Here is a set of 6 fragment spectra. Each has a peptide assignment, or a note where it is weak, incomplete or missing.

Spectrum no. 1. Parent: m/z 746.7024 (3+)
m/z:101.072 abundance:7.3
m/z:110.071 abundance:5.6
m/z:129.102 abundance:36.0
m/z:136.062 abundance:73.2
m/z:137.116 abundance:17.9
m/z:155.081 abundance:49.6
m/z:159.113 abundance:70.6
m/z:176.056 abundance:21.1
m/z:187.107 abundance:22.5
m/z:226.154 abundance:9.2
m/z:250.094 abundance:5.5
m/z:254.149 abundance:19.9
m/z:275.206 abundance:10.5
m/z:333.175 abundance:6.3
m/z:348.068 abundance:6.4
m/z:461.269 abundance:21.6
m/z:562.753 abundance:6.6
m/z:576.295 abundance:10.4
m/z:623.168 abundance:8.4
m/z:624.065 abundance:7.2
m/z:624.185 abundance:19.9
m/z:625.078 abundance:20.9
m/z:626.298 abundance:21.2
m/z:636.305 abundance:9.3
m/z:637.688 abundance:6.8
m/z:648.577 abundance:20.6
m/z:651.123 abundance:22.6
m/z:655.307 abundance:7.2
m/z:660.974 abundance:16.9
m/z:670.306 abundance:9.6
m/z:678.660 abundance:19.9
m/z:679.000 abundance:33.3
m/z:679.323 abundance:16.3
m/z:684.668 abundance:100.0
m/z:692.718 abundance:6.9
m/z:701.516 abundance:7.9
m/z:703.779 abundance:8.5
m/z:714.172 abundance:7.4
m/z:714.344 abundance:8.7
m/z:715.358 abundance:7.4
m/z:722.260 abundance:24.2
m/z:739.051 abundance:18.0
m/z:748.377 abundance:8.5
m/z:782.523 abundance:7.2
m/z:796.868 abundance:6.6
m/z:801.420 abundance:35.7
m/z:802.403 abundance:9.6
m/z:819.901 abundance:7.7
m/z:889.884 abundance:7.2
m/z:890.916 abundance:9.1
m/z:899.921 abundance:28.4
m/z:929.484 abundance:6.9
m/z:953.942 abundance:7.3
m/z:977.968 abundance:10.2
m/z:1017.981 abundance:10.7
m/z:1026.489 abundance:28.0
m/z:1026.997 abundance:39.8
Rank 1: SVPGVC[Carbamidomethyl]GASQTHQKPQN[Deamidated]GEKK 0.90
PTMs: carbamidomethylation on C6 and deamidation on N17
Precursor error: -0.2 ppm
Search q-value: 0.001
Precursor neutral mass: 2237.085 Da
Peak labels:
* 684.668 = y19+++
* 159.113 = a2
* 1026.997 = y19++ iso1
* 129.102 = y1-H2O
* 899.921 = y16++
* 1026.489 = y19++
* 187.107 = b2
* 461.269 = y4
* 254.149 = int. VPG
* 1017.981 = y19-NH3++
* 275.206 = y2
* 576.295 = y5
* 977.968 = y18++
* 890.916 = y16-H2O++
* 819.901 = y15++
* 101.072 = immonium Q
* 655.307 = b13++
* 110.071 = immonium H

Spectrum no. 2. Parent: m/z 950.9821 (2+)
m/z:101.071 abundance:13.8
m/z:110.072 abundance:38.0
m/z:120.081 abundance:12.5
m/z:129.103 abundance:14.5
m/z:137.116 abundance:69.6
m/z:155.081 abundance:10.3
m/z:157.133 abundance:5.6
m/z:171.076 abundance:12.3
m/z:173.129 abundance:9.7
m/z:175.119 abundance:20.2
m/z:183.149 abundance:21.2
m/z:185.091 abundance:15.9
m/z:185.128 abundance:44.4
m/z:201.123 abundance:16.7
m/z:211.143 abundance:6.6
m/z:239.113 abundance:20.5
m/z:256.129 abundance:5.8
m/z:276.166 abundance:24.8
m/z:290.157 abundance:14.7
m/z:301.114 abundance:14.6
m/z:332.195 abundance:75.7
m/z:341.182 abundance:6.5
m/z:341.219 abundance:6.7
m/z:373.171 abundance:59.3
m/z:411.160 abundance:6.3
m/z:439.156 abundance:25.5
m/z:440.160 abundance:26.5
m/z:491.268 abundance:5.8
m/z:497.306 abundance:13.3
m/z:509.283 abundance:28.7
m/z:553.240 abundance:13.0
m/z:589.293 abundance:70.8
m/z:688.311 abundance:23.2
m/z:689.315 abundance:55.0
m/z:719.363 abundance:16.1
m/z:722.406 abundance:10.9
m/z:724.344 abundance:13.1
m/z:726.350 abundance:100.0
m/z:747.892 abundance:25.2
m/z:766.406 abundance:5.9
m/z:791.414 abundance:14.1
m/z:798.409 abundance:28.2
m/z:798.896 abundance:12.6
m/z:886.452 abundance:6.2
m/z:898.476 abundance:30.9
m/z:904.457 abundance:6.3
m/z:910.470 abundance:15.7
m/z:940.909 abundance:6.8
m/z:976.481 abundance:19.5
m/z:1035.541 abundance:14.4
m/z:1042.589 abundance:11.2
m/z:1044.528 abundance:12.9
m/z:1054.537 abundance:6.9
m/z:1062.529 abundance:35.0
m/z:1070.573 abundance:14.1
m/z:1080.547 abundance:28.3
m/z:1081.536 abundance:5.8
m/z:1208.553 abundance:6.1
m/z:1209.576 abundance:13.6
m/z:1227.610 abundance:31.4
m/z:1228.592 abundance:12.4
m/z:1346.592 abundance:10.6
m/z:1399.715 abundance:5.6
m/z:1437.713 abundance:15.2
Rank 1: VTTGPIFSM[Carbamidomethyl]ALHPSETR 0.30
Precursor neutral mass: 1899.950 Da
Peak labels:
* 726.350 = y6
* 589.293 = y5
* 110.072 = immonium H
* 1062.529 = b10
* 276.166 = y2
* 175.119 = y1
* 201.123 = b2
* 910.470 = y8
* 120.081 = immonium F
* 173.129 = a2
* 341.182 = b4-H2O
* 256.129 = int. TGP

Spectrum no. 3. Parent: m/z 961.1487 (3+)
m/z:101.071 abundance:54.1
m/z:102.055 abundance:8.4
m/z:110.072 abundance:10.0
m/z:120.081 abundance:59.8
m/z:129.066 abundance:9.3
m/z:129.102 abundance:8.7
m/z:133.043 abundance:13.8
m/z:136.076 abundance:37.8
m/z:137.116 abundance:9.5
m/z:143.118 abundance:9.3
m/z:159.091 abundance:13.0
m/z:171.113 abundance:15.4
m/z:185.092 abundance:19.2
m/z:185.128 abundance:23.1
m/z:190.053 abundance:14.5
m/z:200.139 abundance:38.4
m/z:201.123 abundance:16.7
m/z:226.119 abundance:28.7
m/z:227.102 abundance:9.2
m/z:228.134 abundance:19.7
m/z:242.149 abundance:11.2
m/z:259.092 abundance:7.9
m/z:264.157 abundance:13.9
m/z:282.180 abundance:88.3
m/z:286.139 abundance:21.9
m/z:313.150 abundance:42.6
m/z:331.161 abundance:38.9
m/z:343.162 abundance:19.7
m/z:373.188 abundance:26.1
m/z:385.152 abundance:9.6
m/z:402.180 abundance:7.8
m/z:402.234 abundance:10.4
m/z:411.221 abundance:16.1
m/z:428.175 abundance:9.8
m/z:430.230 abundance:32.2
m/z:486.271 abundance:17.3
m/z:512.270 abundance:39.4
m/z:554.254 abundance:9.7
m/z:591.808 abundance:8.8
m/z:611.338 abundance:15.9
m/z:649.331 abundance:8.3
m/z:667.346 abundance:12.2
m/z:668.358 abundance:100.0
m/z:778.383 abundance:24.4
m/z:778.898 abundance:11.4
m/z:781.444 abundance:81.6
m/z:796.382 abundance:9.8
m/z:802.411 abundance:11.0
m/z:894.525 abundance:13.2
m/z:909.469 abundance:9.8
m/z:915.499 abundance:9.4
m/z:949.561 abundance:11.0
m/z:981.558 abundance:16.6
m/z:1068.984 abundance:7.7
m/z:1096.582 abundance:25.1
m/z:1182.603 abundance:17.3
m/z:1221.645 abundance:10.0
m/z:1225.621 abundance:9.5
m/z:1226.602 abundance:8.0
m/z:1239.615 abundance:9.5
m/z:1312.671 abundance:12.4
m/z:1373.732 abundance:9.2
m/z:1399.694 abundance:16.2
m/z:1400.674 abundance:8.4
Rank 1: TTQVPQFLYEAGFSSEDSIIGVTEPR[Label:13C(6)15N(4)] 0.90
PTMs: a heavy SILAC label on R26
Precursor error: +6.4 ppm
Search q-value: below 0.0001
Precursor neutral mass: 2880.424 Da
Peak labels:
* 668.358 = y6
* 282.180 = y2
* 781.444 = y7
* 120.081 = immonium F
* 101.071 = immonium Q
* 313.150 = b3-H2O
* 512.270 = y4
* 331.161 = b3
* 200.139 = int. QV-CO
* 136.076 = immonium Y
* 430.230 = b4
* 226.119 = int. PQ
* 373.188 = int. PQF
* 1096.582 = y10
* 185.128 = y1
* 228.134 = int. QV
* 185.092 = b2-H2O
* 486.271 = int. PQFL
* 201.123 = int. SI
* 981.558 = y9
* 1399.694 = y13
* 411.221 = y3
* 611.338 = y5
* 171.113 = int. IG
* 894.525 = y8
* 1312.671 = y12
* 802.411 = b7
* 402.234 = a4
* 1225.621 = y11
* 915.499 = b8
* 143.118 = int. IG-CO
* 129.066 = int. AG
* 227.102 = int. EP
* 102.055 = immonium E
* 649.331 = int. PQFLY
* 1226.602 = y22++

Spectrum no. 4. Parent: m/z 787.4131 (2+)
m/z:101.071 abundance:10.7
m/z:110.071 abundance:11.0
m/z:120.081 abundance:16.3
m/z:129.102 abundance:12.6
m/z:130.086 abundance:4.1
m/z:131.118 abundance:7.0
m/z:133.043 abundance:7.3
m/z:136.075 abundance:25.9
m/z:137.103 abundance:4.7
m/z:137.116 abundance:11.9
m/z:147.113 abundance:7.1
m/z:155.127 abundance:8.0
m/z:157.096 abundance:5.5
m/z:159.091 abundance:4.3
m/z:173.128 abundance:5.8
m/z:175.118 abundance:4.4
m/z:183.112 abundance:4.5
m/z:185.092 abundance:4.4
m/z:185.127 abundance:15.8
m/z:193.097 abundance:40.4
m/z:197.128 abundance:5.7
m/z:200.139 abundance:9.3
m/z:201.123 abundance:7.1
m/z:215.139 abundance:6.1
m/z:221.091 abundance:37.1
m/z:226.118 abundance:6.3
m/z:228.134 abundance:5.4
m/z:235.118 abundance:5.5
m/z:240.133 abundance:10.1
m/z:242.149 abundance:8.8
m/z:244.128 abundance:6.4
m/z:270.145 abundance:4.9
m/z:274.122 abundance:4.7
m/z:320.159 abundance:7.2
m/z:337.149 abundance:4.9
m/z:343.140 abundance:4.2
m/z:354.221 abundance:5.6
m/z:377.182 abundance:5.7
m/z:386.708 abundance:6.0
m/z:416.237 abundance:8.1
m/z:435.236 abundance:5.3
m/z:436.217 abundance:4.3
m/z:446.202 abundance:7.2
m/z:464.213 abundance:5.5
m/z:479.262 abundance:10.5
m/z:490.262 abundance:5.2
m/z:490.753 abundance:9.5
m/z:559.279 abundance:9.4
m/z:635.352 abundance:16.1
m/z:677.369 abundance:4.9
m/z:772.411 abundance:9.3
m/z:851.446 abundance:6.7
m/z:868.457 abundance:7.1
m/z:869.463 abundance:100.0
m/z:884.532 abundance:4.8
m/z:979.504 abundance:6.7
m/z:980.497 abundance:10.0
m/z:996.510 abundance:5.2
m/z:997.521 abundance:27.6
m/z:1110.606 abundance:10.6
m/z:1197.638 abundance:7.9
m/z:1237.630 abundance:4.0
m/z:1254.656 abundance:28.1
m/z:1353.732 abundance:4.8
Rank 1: GYVGSIQPHGVFFR[Label:13C(6)15N(4)] 0.99
PTMs: a heavy SILAC label on R14
Precursor error: +2.5 ppm
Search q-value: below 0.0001
Precursor neutral mass: 1572.812 Da
Peak labels:
* 869.463 = y7
* 193.097 = a2
* 221.091 = b2
* 1254.656 = y11
* 997.521 = y8
* 136.075 = immonium Y
* 120.081 = immonium F
* 635.352 = y5
* 185.127 = y1
* 129.102 = int. VG-CO
* 110.071 = immonium H
* 101.071 = immonium Q
* 1110.606 = y9
* 479.262 = y3
* 980.497 = y8-NH3
* 490.753 = y8-NH3++
* 772.411 = y6
* 242.149 = int. IQ
* 1197.638 = y10
* 446.202 = b5-H2O
* 320.159 = b3
* 201.123 = int. SI
* 244.128 = int. VGS
* 226.118 = int. QP
* 173.128 = int. SI-CO
* 377.182 = b4
* 157.096 = int. VG
* 235.118 = int. PH
* 464.213 = b5
* 435.236 = y7++
* 677.369 = y12++
* 1353.732 = y12
* 183.112 = int. SI-H2O
* 436.217 = a5
* 1237.630 = y11-NH3

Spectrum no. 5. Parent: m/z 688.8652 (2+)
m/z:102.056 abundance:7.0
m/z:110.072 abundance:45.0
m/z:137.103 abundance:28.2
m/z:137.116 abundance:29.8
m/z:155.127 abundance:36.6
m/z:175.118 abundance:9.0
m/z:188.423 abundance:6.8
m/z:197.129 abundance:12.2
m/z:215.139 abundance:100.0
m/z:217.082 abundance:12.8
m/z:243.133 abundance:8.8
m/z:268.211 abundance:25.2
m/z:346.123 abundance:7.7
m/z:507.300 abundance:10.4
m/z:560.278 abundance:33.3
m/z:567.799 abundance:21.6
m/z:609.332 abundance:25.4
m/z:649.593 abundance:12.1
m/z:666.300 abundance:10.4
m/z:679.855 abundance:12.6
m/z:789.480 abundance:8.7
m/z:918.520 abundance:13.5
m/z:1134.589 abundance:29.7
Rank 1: ELSEEQK[Label:13C(6)15N(2)]QEIK[Label:13C(6)15N(2)] 0.99
PTMs: a heavy SILAC label on K7 and a heavy SILAC label on K11
Precursor error: -0.5 ppm
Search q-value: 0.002
Precursor neutral mass: 1375.716 Da
Peak labels:
* 215.139 = a2
* 155.127 = y1
* 137.116 = y1-H2O
* 1134.589 = y9
* 268.211 = y2
* 567.799 = y9++
* 918.520 = y7
* 217.082 = int. SE
* 679.855 = parent-H2O++
* 507.300 = y4-H2O
* 243.133 = b2
* 789.480 = y6
* 346.123 = int. SEE
* 102.056 = a1

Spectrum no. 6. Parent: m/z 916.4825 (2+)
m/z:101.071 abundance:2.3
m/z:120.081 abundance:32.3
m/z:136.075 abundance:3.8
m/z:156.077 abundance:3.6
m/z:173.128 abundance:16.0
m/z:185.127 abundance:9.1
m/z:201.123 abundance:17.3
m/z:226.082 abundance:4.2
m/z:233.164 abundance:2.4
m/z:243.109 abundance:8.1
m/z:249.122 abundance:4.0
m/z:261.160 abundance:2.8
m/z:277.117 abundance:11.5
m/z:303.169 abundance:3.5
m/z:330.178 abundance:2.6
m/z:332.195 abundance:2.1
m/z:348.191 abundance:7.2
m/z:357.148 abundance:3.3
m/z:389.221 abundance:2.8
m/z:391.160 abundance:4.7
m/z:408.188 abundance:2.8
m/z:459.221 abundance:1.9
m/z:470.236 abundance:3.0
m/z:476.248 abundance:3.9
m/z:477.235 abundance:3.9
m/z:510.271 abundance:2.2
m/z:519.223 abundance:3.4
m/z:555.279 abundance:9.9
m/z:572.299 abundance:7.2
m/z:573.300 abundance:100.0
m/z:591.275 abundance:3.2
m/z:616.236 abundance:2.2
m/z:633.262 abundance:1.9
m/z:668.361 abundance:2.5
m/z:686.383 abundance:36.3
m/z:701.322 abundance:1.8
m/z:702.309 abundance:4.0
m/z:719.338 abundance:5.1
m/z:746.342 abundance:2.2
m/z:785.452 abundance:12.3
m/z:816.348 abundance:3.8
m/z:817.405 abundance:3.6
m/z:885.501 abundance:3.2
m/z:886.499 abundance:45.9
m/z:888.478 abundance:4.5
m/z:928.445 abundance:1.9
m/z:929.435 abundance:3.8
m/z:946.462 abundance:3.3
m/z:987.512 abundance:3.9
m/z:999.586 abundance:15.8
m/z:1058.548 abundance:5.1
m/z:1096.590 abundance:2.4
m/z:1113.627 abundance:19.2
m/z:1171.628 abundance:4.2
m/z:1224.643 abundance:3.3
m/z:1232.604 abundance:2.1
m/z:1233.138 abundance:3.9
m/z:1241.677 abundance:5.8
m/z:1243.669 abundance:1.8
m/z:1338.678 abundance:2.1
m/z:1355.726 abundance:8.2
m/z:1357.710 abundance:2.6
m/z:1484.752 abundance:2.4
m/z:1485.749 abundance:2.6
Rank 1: SLFENQNITVIPSGFR[Label:13C(6)15N(4)] 0.99
PTMs: a heavy SILAC label on R16
Precursor error: +0.0 ppm
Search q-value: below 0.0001
Precursor neutral mass: 1830.950 Da
Peak labels:
* 573.300 = y5
* 886.499 = y8
* 686.383 = y6
* 120.081 = immonium F
* 1113.627 = y10
* 201.123 = b2
* 173.128 = a2
* 999.586 = y9
* 785.452 = y7
* 277.117 = int. FE
* 185.127 = y1
* 1355.726 = y12
* 243.109 = int. NQ
* 348.191 = b3
* 1241.677 = y11
* 719.338 = b6
* 391.160 = int. FEN
* 249.122 = int. FE-CO
* 702.309 = b6-NH3
* 476.248 = y4
* 477.235 = b4
* 929.435 = b8-NH3
* 816.348 = b7-NH3
* 946.462 = b8
* 357.148 = int. NQN
* 591.275 = b5
* 470.236 = int. NQNI
* 261.160 = int. LF
* 330.178 = b3-H2O
* 233.164 = int. LF-CO
* 1096.590 = y10-NH3
* 101.071 = immonium Q
* 332.195 = y2
* 459.221 = b4-H2O
* 928.445 = b8-H2O
* 701.322 = b6-H2O

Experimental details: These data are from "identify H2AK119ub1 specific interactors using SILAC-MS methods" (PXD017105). The sample was taken from Homo sapiens. The sample: strain: HEK293T; material: nuclear extract pull-down; extract: mononucleosome pull-down, in-gel digest; bait: H2AK119ub1 mononucleosome and unmodified H2A mononucleosome mixed. The protease used was trypsin. Run on Q Exactive, fragmented with HCD.